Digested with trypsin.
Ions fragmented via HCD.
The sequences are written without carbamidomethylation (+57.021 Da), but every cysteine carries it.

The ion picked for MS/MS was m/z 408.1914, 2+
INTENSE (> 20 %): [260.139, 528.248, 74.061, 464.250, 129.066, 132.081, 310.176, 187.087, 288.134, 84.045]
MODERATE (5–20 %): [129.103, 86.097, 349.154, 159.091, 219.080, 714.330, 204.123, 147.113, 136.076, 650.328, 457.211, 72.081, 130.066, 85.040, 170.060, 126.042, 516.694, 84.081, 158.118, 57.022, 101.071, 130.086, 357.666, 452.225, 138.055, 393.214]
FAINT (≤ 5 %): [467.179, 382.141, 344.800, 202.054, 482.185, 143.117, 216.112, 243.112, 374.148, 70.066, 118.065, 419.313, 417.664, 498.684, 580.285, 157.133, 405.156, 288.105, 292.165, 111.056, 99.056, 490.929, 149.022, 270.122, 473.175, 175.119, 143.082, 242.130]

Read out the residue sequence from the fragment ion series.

Precursor: m/z 408.1914; charge: 2+; neutral mass: 814.368 Da.

From the C-terminus, the y series, with water plus one proton (19.018) as its origin:
y1 147.113: +128.095 = K
y2 310.176: +163.063 = Y
y3 457.211: +147.035 = M(+15.99)
y4 528.248: +71.037 = A
y5 714.330: +186.082 = W
What remains between the final y ion and the whole peptide (MH+)? 101.05 = T

Peptide matched to the spectrum: TWAM(+15.99)YK, computed mass 814.368 Da.

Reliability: secure
Ion assignments: 74.061 = a1, 84.081 = K-NH3 immonium, 129.103 = y1-H2O, 130.086 = y1-NH3, 136.076 = Y immonium, 147.113 = y1, 159.091 = W immonium, 219.080 = internal-AM(+15.99), 260.139 = a2, 270.122 = b2-H2O, 288.134 = b2, 292.165 = y2-H2O, 310.176 = y2, 349.154 = y5-NH3²⁺, 357.666 = y5²⁺, 382.141 = internal-AM(+15.99)Y, 393.214 = y3-CH4SO, 405.156 = internal-WAM(+15.99), 457.211 = y3, 464.250 = y4-CH4SO, 528.248 = y4, 650.328 = y5-CH4SO, 714.330 = y5